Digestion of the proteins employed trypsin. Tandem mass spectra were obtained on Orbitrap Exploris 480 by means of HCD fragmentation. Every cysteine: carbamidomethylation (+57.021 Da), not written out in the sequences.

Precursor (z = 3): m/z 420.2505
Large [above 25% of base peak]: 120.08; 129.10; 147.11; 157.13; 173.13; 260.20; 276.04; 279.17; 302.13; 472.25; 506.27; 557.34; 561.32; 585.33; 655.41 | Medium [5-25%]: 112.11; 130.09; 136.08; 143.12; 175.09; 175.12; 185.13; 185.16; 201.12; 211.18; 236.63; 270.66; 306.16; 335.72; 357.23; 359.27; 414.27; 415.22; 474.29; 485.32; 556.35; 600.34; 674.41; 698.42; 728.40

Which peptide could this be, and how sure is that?
SLRDIISDVIK (99%)

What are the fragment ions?
129.10 y1-H2O | 130.09 y1-NH3 | 147.11 y1 | 173.13 a2 | 201.12 b2 | 236.63 b4++ | 260.20 y2 | 302.13 internal-SDV | 357.23 b3 | 359.27 y3 | 415.22 internal-ISDV | 472.25 b4 | 474.29 y4 | 557.34 a5 | 561.32 y5 | 585.33 b5 | 674.41 y6 | 698.42 b6

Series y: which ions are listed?
y1, y2, y3, y4, y5 and y6.

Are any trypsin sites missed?
1 missed: after R3.

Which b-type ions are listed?
b2, b3, b4, b5 and b6.

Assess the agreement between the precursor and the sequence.
The calculated value is m/z 420.2504, and the resulting error is +0.3 ppm.